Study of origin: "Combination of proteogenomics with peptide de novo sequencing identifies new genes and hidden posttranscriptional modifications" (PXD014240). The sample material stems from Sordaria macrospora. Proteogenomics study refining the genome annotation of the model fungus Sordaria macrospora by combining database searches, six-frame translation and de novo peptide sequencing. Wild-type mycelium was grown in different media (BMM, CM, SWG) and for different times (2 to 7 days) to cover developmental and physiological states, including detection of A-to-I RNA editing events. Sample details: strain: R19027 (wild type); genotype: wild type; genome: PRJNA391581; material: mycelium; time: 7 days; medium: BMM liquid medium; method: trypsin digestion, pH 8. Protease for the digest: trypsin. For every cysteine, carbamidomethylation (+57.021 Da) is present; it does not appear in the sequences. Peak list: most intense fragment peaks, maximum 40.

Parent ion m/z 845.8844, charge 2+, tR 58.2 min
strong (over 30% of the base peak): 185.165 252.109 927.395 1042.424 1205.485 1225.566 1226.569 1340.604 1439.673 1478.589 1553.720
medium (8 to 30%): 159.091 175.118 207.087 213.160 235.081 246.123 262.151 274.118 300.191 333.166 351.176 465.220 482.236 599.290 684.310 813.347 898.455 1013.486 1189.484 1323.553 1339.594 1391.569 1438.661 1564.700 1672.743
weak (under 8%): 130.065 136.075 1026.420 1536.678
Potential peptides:
- HNVN(deam)PDDLWGYGFR (fairly high)
Calculated monoisotopic mass: 1689.7536 Da | Precursor error: +0.4 ppm | Matched intensity: 42% | Species: Sordaria macrospora | Measured neutral mass: 1689.754 Da
Matched peaks: y1 = 175.118; y5 = 599.290; y7 = 898.455; y8 = 1013.486; y10 = 1225.566; y11 = 1340.604; y12 = 1439.673; y13 = 1553.720; b2 = 252.109; b3 = 351.176; y11-NH3 = 1323.553; y13-NH3 = 1536.678; b2-NH3 = 235.081; b3-H2O = 333.166; imm Y = 136.075; imm W = 159.091; y10 iso1 = 1226.569